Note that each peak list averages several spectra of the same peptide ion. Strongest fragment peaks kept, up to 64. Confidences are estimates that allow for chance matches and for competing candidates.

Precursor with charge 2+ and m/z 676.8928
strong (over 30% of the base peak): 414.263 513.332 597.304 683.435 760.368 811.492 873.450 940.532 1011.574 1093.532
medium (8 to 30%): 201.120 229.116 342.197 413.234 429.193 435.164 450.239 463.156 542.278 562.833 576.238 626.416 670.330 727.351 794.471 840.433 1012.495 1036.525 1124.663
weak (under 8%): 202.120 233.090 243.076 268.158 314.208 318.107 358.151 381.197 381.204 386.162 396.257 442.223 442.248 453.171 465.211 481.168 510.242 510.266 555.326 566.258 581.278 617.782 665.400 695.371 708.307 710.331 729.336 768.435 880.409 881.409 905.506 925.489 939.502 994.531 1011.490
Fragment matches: 201.12 is a2, 202.12 is a2 isotope, 229.12 is b2, 268.16 is int(PGI), 342.20 is b3, 386.16 is int(AEQG), 396.26 is y4-H2O, 413.23 is b4, 414.26 is y4, 442.22 is int(LAEQ), 513.33 is y5, 542.28 is b5, 562.83 is y11²⁺, 626.42 is y6, 670.33 is b6, 683.44 is y7, 710.33 is b7-NH3, 727.35 is b7, 794.47 is y8-NH3, 811.49 is y8, 840.43 is b8, 939.50 is b9, 940.53 is y9, 1011.57 is y10, 1124.66 is y11
Likeliest peptide: DILAEQGIVPGIK
Match confidence: confident
Elemental formula: C61H105N15O19 | Monoisotopic mass: 1351.7711 Da | Intensity explained: 59% | Backbone bonds with an ion: 8 of 12 | Order not shown by the fragments: D1-I2, P10-K13

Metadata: Sample: Zea mays. Ion dissociation was performed by CID.